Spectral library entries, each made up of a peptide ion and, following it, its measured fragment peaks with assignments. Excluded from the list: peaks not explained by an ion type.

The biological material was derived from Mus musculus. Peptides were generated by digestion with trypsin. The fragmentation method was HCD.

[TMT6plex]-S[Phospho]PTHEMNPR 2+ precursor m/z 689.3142
110.072=186 immonium H;
112.087=65 immonium R-NH3;
175.119=171 y1;
230.170=536 whole tag;
255.145=183 y2-NH3;
272.172=246 y2;
397.169=229 b1;
504.743=102 b7-H3PO4^2;
517.255=173 y4;
640.325=999 precursor-H3PO4^2;
783.353=112 y6;
981.456=635 y8
Match confidence: 0.99